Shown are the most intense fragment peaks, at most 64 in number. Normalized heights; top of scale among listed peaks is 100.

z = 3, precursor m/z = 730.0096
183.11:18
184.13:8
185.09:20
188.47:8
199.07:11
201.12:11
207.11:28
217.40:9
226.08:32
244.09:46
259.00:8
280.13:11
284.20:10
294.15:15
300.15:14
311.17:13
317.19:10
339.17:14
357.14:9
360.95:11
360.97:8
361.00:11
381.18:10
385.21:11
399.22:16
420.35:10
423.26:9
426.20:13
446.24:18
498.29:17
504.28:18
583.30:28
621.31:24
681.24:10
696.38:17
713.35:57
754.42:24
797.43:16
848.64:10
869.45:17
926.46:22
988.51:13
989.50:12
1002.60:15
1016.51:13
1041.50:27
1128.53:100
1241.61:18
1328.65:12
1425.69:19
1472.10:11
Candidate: ENLSFGDPSISDETIHEAAR (firm)
Mods: none; Formula: C92H142N26O36; Calculated mass: 2187.0080 Da; Bonds covered: 12 of 19; Species: Chlorobaculum tepidum; Order not fixed by the main ion series: E1-N2, L3-D7, A18-R20
Fragment matches: 317.19 y3 | 446.24 y4 | 583.30 y5 | 696.38 y6 | 797.43 y7 | 926.46 y8 | 1041.50 y9 | 1128.53 y10 | 1241.61 y11 | 621.31 y11++ | 1328.65 y12 | 1425.69 y13 | 713.35 y13++ | 244.09 b2 | 226.08 b2-H2O | 339.17 b3-H2O | 426.20 b4-H2O | 183.11 internal LS-H2O | 185.09 internal PS | 201.12 internal LS | 357.14 internal GDPS | 385.21 internal PSIS

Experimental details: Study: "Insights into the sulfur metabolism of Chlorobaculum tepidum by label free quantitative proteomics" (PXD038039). The sample material stems from Chlorobaculum tepidum TLS. The protease used was trypsin. Acquired with HCD fragmentation.